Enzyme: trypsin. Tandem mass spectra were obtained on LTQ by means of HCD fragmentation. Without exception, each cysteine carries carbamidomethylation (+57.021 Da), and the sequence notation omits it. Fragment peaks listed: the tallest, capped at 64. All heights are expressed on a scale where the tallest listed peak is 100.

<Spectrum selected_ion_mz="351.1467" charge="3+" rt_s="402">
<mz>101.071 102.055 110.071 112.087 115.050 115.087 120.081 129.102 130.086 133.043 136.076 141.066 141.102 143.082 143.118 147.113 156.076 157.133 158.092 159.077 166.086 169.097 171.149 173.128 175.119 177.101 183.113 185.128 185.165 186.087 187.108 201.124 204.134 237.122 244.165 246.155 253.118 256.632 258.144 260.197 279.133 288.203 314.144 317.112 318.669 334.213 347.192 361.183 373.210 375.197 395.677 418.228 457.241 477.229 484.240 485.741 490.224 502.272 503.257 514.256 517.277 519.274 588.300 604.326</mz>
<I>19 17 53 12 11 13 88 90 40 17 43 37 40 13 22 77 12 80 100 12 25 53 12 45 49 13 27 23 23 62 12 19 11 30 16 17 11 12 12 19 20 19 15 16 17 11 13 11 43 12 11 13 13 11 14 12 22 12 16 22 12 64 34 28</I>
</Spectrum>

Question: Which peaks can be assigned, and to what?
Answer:
- 102.06: Imm-E
- 110.07: Imm-H
- 112.09: Imm-R-17
- 133.04: a1
- 136.08: Imm-Y
- 158.09: y1-17
- 175.12: y1
- 246.16: y2
- 256.63: y4^2
- 314.14: y5^2
- 375.20: y3
- 395.68: y6^2

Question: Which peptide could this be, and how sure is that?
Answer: {"CTYDHEAR": 0.99}